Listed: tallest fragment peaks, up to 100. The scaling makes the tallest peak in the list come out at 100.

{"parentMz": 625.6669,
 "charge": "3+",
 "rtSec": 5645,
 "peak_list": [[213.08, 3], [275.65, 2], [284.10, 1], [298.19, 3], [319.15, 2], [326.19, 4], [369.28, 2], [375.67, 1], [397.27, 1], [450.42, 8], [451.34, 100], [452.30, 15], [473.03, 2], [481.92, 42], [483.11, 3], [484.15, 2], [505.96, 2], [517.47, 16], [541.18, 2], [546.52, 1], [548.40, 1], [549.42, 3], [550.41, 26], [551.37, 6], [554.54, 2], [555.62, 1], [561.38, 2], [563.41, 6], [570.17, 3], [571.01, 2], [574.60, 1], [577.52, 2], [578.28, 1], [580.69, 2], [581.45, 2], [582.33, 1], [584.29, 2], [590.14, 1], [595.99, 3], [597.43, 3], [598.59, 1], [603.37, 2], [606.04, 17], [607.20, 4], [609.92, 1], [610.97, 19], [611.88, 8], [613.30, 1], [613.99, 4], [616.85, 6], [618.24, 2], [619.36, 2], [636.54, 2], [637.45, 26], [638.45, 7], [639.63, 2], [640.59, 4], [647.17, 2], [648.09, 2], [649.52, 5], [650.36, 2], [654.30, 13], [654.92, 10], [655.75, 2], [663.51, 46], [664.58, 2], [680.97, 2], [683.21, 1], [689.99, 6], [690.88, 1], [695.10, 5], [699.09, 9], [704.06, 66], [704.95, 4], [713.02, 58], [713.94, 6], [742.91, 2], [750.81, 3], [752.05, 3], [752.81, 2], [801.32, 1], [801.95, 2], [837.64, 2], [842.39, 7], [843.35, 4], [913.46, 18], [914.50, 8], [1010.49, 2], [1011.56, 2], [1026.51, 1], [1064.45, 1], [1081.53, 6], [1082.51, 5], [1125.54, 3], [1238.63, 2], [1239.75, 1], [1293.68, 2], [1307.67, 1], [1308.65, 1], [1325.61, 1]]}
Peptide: GSEVGFHGAAPDISVK(+304.21)
How sure: 99%
Also possible: none close
Modifications: a TMTpro tag on K16 | Molecular formula: C77[13C]7H132N20[15N]2O26 | Precursor error: -3.7 ppm | Intensity explained: 70% | Bond coverage: 8 of 15 | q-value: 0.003 | Protein: Neuroblast differentiation-associated protein AHNAK (AHNAK, Q09666) | Measured neutral mass: 1873.979 Da | Stretches of unproven order: G1-V4, G5-A9
Assigned peaks: 451.34 y1 | 550.41 y2 | 637.45 y3 | 481.92 y6(2+) | 517.47 y7(2+) | 752.05 y12(2+) | 842.39 b9 | 913.46 b10 | 1010.49 b11 | 505.96 b11(2+) | 1125.54 b12 | 563.41 b12(2+) | 1238.63 b13 | 663.51 b14(2+) | 713.02 b15(2+) | 610.97 b13-H2O(2+) | 654.30 b14-H2O(2+) | 704.06 b15-H2O(2+) | 452.30 y1 iso1 | 551.37 y2 iso1 | 638.45 y3 iso1 | 843.35 b9 iso1 | 914.50 b10 iso1 | 1011.56 b11 iso1 | 1239.75 b13 iso1

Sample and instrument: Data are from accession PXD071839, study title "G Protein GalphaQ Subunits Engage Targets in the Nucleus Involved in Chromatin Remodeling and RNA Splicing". Species sampled: Homo sapiens. Proximity labeling screen to identify signaling partners of the G protein alpha subunit Galphaq in HEK293A cells using TurboID fused to wild-type or constitutively active (Q209L) Galphaq, with a plasma membrane-targeted TurboID-CaaX as a non-specific control, each in triplicate. Biotinylated proteins were captured by streptavidin and quantified by TMT10plex multiplexed LC-MS/MS. Sample conditions: strain: HEK293A; material: cells; extract: streptavidin pulldown of biotinylated proteins; multiplexed conditions: Galphaq(Q209L)-TurboID, Galphaq(wild type)-TurboID, TurboID-CaaX control. The proteins underwent trypsin digestion. The measurements used Orbitrap Fusion as the mass spectrometer and CID for fragmentation. Expect fragment mass errors of up to 0.5 m/z.